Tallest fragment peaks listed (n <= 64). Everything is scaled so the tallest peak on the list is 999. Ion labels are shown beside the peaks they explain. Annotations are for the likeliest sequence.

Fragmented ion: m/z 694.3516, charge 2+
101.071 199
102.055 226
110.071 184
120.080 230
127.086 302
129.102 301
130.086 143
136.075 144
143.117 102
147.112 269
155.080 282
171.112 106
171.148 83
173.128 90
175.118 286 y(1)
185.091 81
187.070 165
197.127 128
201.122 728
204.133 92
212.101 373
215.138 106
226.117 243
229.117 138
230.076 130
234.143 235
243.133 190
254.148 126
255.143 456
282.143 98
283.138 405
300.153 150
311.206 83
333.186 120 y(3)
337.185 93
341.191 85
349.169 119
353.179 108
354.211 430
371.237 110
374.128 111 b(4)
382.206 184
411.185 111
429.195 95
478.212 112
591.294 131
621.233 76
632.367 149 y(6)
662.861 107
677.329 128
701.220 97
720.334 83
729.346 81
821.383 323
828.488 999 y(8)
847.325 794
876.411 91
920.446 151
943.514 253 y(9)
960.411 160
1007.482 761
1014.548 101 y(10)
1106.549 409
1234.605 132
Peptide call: GSNDADPVSVISAR (prob. 0.75); alternatively something unlisted (prob. 0.25)

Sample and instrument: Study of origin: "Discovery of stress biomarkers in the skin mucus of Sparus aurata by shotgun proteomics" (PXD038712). The origin of the sample is Sparus aurata. Recorded for this sample: material: skin mucus; treatment: hypoxia. Proteins were subjected to digestion with trypsin. The data come from Q Exactive.